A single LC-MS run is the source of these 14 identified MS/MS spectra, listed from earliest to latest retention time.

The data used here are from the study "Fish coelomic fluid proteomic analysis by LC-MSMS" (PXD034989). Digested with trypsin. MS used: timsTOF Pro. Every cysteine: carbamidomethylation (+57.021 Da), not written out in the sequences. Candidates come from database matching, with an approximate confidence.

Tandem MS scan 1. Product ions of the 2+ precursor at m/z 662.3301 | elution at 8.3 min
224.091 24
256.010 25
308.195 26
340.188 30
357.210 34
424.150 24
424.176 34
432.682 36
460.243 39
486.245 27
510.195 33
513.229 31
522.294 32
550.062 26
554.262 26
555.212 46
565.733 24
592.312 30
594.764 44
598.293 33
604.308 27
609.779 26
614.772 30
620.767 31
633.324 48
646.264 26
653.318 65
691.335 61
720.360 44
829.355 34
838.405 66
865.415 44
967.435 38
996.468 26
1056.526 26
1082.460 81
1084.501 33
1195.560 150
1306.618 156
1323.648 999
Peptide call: KLDEFSGSNQAK - 99%
Peaks accounted for:
parent 1323.648
y11 1195.560
y10 1082.460
y8 838.405
parent-H2O++ 653.318
y7 691.335
b5 633.324
b6 720.360
y4 460.243
y9 967.435
b3 357.210
y11++ 598.293
b3-NH3 340.188
y6 604.308

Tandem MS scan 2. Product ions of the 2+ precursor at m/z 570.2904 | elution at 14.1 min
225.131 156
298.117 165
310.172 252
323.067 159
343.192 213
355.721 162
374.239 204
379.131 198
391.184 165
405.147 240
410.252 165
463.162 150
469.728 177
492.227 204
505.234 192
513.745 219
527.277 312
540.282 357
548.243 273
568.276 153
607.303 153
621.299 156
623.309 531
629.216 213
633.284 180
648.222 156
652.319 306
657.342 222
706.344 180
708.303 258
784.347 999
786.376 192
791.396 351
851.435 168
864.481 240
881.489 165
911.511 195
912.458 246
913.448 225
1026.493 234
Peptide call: LNKDEMVYK - 99%
Peaks accounted for:
y6 784.347
y4 540.282
y2 310.172
y7 912.458
y8 1026.493
y8++ 513.745
y8-NH3++ 505.234

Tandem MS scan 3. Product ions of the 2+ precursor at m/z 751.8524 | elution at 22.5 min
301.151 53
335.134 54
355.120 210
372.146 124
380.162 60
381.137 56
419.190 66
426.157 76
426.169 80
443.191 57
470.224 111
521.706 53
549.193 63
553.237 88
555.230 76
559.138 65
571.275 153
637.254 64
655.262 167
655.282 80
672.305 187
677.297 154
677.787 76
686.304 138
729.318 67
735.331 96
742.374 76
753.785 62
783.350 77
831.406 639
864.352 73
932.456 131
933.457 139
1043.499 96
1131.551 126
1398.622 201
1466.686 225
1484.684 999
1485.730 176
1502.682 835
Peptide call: QNEAQTPEDKTEL - 90%
Peaks accounted for:
y7 831.406
b3-NH3 355.120
b6-NH3 655.262
b12-H2O++ 677.297
int PEDKT 571.275
y8 isotope 933.457
b12++ 686.304
y8 932.456
y10 1131.551
b3 372.146
int PEDK 470.224
y9-NH3 1043.499
b5-H2O 553.237
b12-NH3++ 677.787
b4-NH3 426.157
b4 443.191
int AQT 301.151

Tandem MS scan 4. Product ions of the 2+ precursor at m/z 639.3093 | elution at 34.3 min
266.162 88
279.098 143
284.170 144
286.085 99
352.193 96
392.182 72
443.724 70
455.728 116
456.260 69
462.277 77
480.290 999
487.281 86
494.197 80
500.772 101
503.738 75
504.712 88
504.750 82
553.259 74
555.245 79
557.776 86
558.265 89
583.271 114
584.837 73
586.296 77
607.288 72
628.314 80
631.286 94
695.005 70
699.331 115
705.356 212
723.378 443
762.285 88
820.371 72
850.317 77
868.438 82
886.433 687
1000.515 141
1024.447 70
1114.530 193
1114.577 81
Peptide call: YDIYQDPVHK - 99%
Peaks accounted for:
y4 480.290
y7 886.433
y6 723.378
y2 284.170
b2 279.098
y2-H2O 266.162
y9++ 557.776
y7-H2O 868.438
b4 555.245
b3 392.182
y7++ 443.724

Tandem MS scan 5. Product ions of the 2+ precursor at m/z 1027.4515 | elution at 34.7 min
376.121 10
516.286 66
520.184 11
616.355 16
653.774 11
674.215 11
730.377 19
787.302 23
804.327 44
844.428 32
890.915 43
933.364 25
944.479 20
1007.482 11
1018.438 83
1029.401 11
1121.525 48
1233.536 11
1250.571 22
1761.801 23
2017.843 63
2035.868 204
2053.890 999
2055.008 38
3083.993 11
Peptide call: CNTGSGNIENYNDVNQVR - 90%
Peaks accounted for:
parent 2053.890
parent-H2O++ 1018.438
y4 516.286
y9 1121.525
b8 804.327
y7 844.428
b9 933.364
b8-NH3 787.302
y16-H2O 1761.801
y10 1250.571
y6 730.377
y10-NH3 1233.536
y8 1007.482
b5 520.184
b10-H2O 1029.401
b7-NH3 674.215
b3 376.121

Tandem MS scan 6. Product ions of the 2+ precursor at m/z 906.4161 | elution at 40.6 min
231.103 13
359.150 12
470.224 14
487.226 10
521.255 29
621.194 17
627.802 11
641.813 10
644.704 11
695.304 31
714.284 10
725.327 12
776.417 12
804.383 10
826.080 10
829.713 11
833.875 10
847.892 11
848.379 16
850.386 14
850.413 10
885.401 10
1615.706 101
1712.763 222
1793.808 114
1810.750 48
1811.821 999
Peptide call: VPPDTFFDKEDGTTDK - 90%
Peaks accounted for:
parent 1811.821
y15 1712.763
y14 1615.706
y5 521.255
b13++ 725.327
b7 804.383

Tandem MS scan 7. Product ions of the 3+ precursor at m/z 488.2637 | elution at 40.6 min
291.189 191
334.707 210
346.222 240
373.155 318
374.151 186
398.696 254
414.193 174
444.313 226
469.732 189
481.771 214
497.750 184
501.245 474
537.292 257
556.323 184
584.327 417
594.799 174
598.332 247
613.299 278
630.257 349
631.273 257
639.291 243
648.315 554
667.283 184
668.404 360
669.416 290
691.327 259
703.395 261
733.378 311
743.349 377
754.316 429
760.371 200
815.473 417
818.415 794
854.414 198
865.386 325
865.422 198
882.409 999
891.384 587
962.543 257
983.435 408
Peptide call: KPM(+15.99)QFFSHLLAK - 90%
Peaks accounted for:
b7 882.409
b7-CH4SO 818.415
b5 648.315
b4 501.245
int PM(+15.99)QFFS 754.316
y7 815.473
y6 668.404
b7-NH3 865.386
y9-NH3++ 537.292
y8 962.543
y4 444.313
y8++ 481.771
y6++ 334.707
a7 854.414
y5++ 291.189
int PM(+15.99)QFF 667.283

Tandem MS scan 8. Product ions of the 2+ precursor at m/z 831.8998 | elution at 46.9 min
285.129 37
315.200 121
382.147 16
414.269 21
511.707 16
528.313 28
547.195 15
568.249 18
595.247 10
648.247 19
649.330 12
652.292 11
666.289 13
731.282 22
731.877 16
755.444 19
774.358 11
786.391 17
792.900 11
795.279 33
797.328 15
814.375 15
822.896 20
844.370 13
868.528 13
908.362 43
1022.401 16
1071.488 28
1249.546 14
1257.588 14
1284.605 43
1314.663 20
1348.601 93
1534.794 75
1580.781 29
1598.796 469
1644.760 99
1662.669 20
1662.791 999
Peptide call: HFDM(+15.99)TM(+15.99)INLNVPAK - 99%
Peaks accounted for:
parent 1662.791
y3 315.200
b11 1348.601
b7 908.362
b11-CH4SO 1284.605
b6 795.279
y5 528.313
b9-CH4SO 1071.488
b6-CH4SO 731.282
y4 414.269
parent-H2O++ 822.896
y12-CH4SO 1314.663
b5 648.247
y7 755.444
b9++ 568.249
b8++ 511.707
b8 1022.401
b3-H2O 382.147
b4 547.195
b10 1249.546
b11-NH3++ 666.289
y8 868.528
b7-CH4SO 844.370

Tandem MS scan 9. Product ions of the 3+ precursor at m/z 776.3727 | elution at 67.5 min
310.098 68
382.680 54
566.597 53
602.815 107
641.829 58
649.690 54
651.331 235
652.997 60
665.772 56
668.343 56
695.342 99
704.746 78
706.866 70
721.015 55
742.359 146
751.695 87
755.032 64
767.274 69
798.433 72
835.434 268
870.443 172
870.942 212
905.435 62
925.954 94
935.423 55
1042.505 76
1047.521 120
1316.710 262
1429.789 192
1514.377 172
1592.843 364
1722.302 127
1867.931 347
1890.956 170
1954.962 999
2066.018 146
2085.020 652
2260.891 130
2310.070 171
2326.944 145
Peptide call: GGEESQM(+15.99)YLIRPDPLSMPYK - 90%
Peaks accounted for:
y16 1954.962
y13 1592.843
y15 1867.931
y7 835.434
y11 1316.710
y14++ isotope 870.942
y12 1429.789
y14++ 870.443
y17-H2O 2066.018
y9 1047.521
y17+++ 695.342
y15-NH3++ 925.954
y17++ 1042.505
parent-CH4SO+++ 755.032

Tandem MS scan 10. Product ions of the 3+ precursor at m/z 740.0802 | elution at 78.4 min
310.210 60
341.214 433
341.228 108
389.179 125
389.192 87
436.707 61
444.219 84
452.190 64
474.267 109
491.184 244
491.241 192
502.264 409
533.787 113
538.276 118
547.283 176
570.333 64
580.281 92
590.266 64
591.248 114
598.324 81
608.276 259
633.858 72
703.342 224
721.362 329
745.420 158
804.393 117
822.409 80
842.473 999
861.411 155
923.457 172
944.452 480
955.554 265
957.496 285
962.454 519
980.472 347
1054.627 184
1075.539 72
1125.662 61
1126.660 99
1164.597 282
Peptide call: QHDAGVLTTGLAVLPGYAIPPK - 99%
Peaks accounted for:
y8 842.473
b10-H2O 962.454
y3 341.214
int PGYAI 502.264
b10 980.472
b7 721.362
b12 1164.597
y9 955.554
b6 608.276
b7-H2O 703.342
y10 1054.627
b11++ 547.283
b9 923.457
y7 745.420
int PGYA 389.179
b11-H2O++ 538.276
b8-H2O 804.393
b6-NH3 591.248
a6 580.281
b8 822.409
b11-H2O 1075.539
b6-H2O 590.266
b4 452.190
y11 1125.662
int VLP 310.210

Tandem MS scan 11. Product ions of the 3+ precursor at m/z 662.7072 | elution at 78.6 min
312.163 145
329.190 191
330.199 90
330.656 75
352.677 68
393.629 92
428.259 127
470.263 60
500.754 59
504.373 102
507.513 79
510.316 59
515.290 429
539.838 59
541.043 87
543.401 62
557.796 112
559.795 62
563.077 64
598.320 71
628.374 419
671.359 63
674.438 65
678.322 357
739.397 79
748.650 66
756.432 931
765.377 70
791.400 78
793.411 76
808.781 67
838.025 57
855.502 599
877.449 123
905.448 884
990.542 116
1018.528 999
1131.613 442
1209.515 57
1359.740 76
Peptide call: RPPPDDLNLLVQLSVPGR - 99%
Peaks accounted for:
b9 1018.528
y7 756.432
b8 905.448
y8 855.502
b10 1131.613
y5 515.290
y6 628.374
b6 678.322
y3 329.190
y3-NH3 312.163
y4 428.259
a8 877.449
b10-NH3++ 557.796
y7-NH3 739.397
b7 791.400
b6-H2O++ 330.656
b12-NH3++ 671.359

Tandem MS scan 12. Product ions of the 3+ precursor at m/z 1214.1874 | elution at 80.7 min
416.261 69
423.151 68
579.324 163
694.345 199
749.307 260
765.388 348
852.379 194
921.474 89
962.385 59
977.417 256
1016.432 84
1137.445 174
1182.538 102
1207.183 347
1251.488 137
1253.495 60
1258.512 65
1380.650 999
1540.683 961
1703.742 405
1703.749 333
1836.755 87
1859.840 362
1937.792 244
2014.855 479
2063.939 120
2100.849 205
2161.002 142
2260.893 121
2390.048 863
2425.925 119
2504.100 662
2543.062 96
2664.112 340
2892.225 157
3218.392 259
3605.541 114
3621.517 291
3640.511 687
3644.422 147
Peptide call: GDYSPTQDICNPNDGFGVYCPTTCGVADYLQR - 99%
Peaks accounted for:
y12 1380.650
y13 1540.683
y21 2390.048
parent 3640.511
y22 2504.100
y16 1859.840
y6 765.388
y23 2664.112
y14 1703.749
b7 749.307
y28 3218.392
b9 977.417
b18 1937.792
b19 2100.849
y5 694.345
y14++ 852.379
b10 1137.445
y4 579.324
y25 2892.225
b11 1251.488
b20 2260.893
y18 2063.939
y8 921.474
y3 416.261
b4 423.151

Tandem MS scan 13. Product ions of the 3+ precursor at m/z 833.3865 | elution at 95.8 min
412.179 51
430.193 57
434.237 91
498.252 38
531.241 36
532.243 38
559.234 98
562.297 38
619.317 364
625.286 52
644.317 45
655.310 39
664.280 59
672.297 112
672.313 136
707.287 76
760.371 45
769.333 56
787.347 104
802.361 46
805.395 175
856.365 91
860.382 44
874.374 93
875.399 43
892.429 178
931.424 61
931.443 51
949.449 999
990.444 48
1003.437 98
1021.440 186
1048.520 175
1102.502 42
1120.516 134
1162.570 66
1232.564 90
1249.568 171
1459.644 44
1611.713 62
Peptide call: GSGLDELDSFVESNVGSWGQWTK - 99%
Peaks accounted for:
y8 949.449
y5 619.317
b10 1021.440
y7 892.429
y6 805.395
y9 1048.520
b12 1249.568
b7 672.313
b11 1120.516
b8 787.347
b6 559.234
b10-H2O 1003.437
b9 874.374
y3 434.237
b9-H2O 856.365
y11-NH3 1232.564
y10 1162.570
b5 430.193
b8-H2O 769.333
b5-H2O 412.179
y8-H2O 931.443
y7-NH3 875.399
b11-H2O 1102.502
y4 562.297
a6 531.241

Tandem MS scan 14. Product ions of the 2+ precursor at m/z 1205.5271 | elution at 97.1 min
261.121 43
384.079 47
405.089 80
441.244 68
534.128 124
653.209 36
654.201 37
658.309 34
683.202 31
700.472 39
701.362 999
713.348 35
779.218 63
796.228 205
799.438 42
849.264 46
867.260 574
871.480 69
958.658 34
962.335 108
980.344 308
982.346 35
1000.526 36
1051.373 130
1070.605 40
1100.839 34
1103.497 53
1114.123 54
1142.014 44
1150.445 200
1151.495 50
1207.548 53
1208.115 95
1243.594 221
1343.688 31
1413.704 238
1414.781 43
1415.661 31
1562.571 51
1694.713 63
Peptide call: CGGM(+15.99)EFDAIAVNEEGIPYFFK - 90%
Peaks accounted for:
y5 701.362
y12 1413.704
y10 1243.594
y7 871.480
y3 441.244
y8 1000.526